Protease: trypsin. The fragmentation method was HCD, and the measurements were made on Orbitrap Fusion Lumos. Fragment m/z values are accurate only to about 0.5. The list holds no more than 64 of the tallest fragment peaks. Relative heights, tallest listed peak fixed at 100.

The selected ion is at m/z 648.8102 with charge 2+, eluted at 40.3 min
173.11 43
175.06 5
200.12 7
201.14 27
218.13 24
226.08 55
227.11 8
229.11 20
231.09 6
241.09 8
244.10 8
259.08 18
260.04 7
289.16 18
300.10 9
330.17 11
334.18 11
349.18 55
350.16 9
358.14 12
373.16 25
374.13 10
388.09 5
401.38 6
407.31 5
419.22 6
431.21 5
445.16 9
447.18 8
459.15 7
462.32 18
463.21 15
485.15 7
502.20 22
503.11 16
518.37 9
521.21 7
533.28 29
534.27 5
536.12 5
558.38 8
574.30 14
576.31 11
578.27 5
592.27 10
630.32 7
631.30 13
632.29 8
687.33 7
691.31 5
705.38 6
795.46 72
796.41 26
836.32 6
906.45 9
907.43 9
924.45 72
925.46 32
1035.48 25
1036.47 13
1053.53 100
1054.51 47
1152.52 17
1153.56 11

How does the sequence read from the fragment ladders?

The precursor appears at m/z 648.8102 with charge 2+; its neutral mass is 1295.606 Da.

y series, read from the C-terminus, beginning at water plus a proton (19.018):
y2 218.13: +199.11 = a gap (could be A + K/Q, in either order)
y3 349.18: +131.05 = M
y4 462.32: +113.14 = L/I
y5 533.28: +70.96 = A
y7 795.46: +262.18 = a gap (could be D + F, or D + M(+15.99), or M + M, or V + Y, in either order)
y8 924.45: +128.99 = E
y9 1053.53: +129.08 = E
y10 1152.52: +98.99 = V
Spacing between the final y ion and MH+: 144.09 = a gap (could be G + S, in either order)

b ions read from the N-terminal end; the starting point is a proton (1.007):
b2 244.10: +243.09 = a gap (could be D + K/Q, or E + N, or G + W, or R + S, in either order)
b3 373.16: +129.06 = E
b4 502.20: +129.04 = E

What the steps support is [144.09]VEE[262.18]ALM[199.11]; they leave the rest open. Each L may be isoleucine.

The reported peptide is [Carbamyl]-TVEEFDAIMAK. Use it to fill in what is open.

[Carbamyl]-T accounts for the 144.09 gap (calc. 144.053).
FD accounts for the 262.18 gap (calc. 262.095).
AK accounts for the 199.11 gap (calc. 199.132).
Total: 1295.607 Da calculated, 1295.606 Da from the precursor.

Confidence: high, 90%
Explained peaks: y_2 (218.13); y_3 (349.18); y_4 (462.32); y_5 (533.28); y_7 (795.46); y_8 (924.45); y_9 (1053.53); y_10 (1152.52); b_2 (244.10); b_3 (373.16); b_4 (502.20); y_2-H2O (200.12); y_2-NH3 (201.14); y_4-NH3 (445.16); y_6-H2O (630.32); y_8-H2O (906.45); y_9-H2O (1035.48); y_9-H2O++ (518.37); b_2-H2O (226.08); b_4-NH3 (485.15); b_5-H2O or y_6-NH3 (631.30); y_3 iso1 (350.16); y_5 iso1 (534.27); y_7 iso1 (796.41); y_8 iso1 (925.46); y_9 iso1 (1054.51); y_10 iso1 (1153.56)